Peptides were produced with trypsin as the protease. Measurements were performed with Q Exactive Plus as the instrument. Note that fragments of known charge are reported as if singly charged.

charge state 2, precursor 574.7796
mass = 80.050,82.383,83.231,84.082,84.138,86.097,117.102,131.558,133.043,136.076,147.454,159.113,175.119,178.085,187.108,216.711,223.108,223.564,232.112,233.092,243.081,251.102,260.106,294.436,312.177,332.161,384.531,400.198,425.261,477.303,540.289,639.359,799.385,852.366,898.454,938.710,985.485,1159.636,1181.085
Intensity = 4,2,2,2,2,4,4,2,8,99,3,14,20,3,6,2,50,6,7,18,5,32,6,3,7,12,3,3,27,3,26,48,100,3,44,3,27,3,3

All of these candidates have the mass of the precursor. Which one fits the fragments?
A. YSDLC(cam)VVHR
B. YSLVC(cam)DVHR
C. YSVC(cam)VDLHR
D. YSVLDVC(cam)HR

C, that is, YSVC(cam)VDLHR.

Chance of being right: 99%
Fragment assignments:
imm(L/I): 86.097
imm(C(cam)): 133.043
imm(Y): 136.076
int. SV-CO: 159.113
y1: 175.119
int. SV: 187.108
a2: 223.108
int. VC(cam)-CO: 232.112
b2-H2O: 233.092
b2: 251.102
int. VC(cam): 260.106
y2: 312.177
b3-H2O: 332.161
y6^2: 400.198
y3: 425.261
y4: 540.289
y5: 639.359
y6: 799.385
y7: 898.454
y8: 985.485